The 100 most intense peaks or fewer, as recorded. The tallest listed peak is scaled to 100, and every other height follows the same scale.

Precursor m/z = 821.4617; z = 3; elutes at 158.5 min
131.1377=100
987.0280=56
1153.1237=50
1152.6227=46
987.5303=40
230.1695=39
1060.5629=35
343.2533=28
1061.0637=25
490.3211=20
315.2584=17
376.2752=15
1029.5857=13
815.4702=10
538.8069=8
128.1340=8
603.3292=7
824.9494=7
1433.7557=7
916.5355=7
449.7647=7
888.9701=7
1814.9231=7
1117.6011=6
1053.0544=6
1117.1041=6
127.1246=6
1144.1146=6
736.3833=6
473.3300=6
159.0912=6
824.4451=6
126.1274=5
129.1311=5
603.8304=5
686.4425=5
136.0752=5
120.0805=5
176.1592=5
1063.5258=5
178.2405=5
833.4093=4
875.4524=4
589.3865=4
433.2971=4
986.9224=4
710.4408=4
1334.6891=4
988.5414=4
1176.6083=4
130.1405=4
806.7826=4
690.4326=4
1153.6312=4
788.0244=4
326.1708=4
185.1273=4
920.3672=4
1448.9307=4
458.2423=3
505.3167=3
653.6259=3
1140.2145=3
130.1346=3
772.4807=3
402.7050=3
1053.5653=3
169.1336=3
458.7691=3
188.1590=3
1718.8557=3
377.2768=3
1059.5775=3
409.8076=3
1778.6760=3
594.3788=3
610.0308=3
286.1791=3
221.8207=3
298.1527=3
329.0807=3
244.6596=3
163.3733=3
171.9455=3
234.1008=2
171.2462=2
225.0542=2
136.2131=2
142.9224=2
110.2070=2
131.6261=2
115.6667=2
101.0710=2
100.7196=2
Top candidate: (+229.16)-IFPVETLVEEAIRC(+57.02)AEK(+229.16) - very high
Theoretical neutral mass: 2461.3656 Da | Protein: Enoyl-CoA hydratase, mitochondrial (A0ABI7X9J1) | Organism: Felis catus
Interpreted peaks:
tag reporter: 131.1377
y15^2: 987.0280
y15^2+i: 987.5303
intact tag: 230.1695
y16^2: 1060.5629
b1: 343.2533
y16^2+i: 1061.0637
b2: 490.3211
a1: 315.2584
y1: 376.2752
y7^2: 538.8069
tag reporter: 128.1340
y8^2: 603.3292
y12^2+i: 824.9494
y10: 1433.7557
b6: 916.5355
y13^2: 888.9701
tag reporter: 127.1246
y4: 736.3833
y12^2: 824.4451
tag reporter: 126.1274
tag reporter: 129.1311
y8^2+i: 603.8304
b4: 686.4425
immonium F: 120.0805
y5-NH3: 875.4524
y9: 1334.6891
tag reporter: 130.1405
int PVE: 326.1708
int AI: 185.1273
y2: 505.3167
tag reporter: 130.1346
y1+i: 377.2768
y7-NH3: 1059.5775

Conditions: Origin (species): Felis catus. Experimental condition: material: kidney medulla. Cleaved with trypsin. The experiment used Orbitrap Fusion Lumos as its mass spectrometer.